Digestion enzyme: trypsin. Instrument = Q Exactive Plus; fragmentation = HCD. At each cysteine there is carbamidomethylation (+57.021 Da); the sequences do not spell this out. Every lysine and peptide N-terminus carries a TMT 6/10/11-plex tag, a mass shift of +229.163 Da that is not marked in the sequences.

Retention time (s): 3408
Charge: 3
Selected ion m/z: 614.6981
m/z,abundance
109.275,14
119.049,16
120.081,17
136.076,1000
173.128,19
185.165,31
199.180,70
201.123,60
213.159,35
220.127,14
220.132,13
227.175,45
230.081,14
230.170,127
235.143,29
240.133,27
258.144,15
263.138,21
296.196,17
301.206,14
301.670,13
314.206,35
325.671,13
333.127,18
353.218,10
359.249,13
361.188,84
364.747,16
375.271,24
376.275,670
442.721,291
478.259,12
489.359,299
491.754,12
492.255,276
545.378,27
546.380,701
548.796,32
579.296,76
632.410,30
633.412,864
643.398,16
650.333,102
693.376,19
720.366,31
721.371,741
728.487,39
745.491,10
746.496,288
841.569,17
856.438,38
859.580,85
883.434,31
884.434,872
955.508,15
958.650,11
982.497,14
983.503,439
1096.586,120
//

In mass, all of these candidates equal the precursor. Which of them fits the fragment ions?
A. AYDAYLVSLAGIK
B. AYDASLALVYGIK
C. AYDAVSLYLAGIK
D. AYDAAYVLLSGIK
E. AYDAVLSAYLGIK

D fits best.

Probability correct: 0.99
Annotated peaks: immonium Y (136.076); int. LS-CO (173.128); int. VL-CO (185.165); int. LL-CO (199.180); int. LS (201.123); int. VL (213.159); int. LL (227.175); cleaved tag (230.170); int. YV-CO (235.143); int. LSG-H2O (240.133); int. LSG (258.144); int. YV (263.138); int. LLS-H2O (296.196); b1 (301.206); int. LLS (314.206); y1-NH3 (359.249); y5-H2O^2 (364.747); y1 (376.275); y2 (489.359); y3 (546.380); b3 (579.296); y4 (633.412); b4 (650.333); a5 (693.376); b5 (721.371); y5-H2O (728.487); y5 (746.496); y6-H2O (841.569); a6 (856.438); y6 (859.580); b6 (884.434); a7 (955.508); y7 (958.650); b7 (983.503); b8 (1096.586)